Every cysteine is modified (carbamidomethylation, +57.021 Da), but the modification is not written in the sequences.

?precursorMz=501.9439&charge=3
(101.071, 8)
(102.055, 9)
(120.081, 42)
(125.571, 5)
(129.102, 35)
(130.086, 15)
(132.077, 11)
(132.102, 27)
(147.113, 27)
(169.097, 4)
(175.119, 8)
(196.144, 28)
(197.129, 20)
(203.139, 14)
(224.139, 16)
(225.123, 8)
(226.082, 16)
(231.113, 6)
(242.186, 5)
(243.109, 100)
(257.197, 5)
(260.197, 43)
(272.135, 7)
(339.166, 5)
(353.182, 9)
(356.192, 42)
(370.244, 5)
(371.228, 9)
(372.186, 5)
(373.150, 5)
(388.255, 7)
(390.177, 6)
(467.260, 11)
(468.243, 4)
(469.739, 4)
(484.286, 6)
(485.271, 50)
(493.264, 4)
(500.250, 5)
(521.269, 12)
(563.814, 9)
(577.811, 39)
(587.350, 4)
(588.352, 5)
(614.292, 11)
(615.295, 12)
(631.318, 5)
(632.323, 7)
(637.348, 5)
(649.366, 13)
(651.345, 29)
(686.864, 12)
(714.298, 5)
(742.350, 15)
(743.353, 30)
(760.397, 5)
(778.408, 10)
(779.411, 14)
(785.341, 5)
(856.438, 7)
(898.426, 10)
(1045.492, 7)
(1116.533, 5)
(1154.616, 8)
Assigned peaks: y1 +L (132.102), y2 +A (203.139), b2 +KK (257.197), b2²⁺ (129.102), b9²⁺ (521.269), b10 +L (1154.616), b10²⁺ (577.811), b11²⁺ +F (651.345), b12²⁺ +A (686.864), E immonium (102.055), F immonium (120.081)
What it could be:
1) KKPERSEDALFAL, probability 0.99
Molecular formula: C67H110N18O21; Intensity explained: 25%; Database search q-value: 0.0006; Taxon: Homo sapiens; Stretches of unproven order: P3-A9

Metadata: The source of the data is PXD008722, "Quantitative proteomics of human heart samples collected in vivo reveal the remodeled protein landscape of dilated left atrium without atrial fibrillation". The sample was obtained from Homo sapiens. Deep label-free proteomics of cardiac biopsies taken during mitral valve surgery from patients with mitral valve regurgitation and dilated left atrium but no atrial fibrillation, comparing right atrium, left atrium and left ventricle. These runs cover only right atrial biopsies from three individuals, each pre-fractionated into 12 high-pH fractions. Conditions of this sample: material: right atrium biopsy; clinical group: mitral valve regurgitation; fraction: 8. Proteolysis: trypsin. Mass spectrometer Q Exactive, fragmentation HCD.